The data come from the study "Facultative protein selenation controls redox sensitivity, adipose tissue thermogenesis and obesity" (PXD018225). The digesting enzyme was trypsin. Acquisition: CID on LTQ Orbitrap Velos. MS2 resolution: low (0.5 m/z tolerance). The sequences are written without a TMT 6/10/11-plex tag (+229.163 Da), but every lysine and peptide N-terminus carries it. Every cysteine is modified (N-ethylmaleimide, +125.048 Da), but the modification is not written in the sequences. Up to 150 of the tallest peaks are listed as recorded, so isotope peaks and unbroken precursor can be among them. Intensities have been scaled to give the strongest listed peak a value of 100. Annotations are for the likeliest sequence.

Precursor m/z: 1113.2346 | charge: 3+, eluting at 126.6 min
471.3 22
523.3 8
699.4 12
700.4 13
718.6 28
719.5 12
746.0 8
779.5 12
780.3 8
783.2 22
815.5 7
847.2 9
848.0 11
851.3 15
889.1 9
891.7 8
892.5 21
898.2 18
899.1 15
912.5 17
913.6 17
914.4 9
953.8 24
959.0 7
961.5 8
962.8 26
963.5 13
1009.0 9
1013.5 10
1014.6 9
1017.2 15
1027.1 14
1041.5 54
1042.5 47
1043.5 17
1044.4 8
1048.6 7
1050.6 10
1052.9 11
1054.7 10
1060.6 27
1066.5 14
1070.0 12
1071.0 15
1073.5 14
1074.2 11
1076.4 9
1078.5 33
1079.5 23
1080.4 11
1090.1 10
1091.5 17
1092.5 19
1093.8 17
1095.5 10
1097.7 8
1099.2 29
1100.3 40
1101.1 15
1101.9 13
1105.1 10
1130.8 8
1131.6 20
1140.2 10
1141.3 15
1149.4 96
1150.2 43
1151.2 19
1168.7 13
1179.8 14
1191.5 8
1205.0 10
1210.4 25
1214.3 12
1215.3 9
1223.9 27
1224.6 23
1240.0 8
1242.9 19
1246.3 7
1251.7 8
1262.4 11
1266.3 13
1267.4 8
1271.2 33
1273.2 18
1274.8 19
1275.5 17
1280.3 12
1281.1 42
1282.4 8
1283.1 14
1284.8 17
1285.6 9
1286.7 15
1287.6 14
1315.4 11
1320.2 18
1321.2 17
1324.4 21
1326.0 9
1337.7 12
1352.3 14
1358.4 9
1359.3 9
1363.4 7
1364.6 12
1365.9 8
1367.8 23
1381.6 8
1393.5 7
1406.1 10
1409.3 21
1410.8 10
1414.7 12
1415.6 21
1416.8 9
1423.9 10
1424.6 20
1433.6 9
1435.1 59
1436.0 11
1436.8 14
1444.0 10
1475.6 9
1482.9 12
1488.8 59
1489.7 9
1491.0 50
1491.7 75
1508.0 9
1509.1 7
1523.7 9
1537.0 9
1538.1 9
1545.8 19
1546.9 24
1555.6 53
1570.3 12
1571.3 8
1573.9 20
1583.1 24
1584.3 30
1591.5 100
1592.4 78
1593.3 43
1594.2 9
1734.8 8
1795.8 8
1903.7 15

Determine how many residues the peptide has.
The peptide is 23 residues long.

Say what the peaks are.
  779.5 y7+
  892.5 y8+ +L
  1078.5 y9+ +W
  783.2 y11++ +EK
  898.2 y13++ +TE
  962.8 y14++ +E
  1027.1 y15++ +E
  1100.3 y16++ +F
  1149.4 y17++ +P
  1320.2 y20++ +VNE
  1491.0 y22++ +LC
  471.3 b2+ +QL
  699.4 b3+ +C
  912.5 b5+ +VN
  1041.5 b6+ +E
  1414.7 b9+ +PFE
  1130.8 b14++
  1223.9 b15++ +W
  1280.3 b16++ +L
  1423.9 b19++ +SSL
  1060.6 y9-H2O+
  780.3 y7+ M+1
  1079.5 y9+ M+1

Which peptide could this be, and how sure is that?
1. QLCVNEPFEETEEKWLSSLESTR (prob. 99%)

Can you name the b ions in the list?
b2, b3, b5, b6, b9, b14, b15, b16 and b19.

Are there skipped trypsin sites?
The sequence shows 1: after K14.